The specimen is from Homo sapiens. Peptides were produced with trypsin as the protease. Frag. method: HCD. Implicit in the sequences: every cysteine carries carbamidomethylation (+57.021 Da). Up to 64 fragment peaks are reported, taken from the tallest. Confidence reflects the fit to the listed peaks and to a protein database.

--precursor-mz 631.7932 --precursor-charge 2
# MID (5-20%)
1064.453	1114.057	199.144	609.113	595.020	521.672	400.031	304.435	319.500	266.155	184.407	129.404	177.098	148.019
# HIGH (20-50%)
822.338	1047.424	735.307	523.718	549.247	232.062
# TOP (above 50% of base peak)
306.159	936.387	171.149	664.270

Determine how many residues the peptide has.
Peptide length = 12 residues.

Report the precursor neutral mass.
Subtract 1.00728 from the m/z and multiply the result by 2: 1261.572 Da.

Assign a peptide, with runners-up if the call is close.
VVQNSADAGDMR (prob. 0.99)

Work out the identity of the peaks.
171.149 = a2 | 199.144 = b2 | 306.159 = y2 | 523.718 = y10-H2O++ | 549.247 = y5 | 664.270 = y6 | 735.307 = y7 | 822.338 = y8 | 936.387 = y9 | 1047.424 = y10-NH3 | 1064.453 = y10

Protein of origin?
Inositol hexakisphosphate kinase 3 (IP6K3, Q96PC2), residues 2 to 13.

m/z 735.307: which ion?
The peak at m/z 735.307 comes from y7, that is, the last 7 residues (ADAGDMR), charge 1+.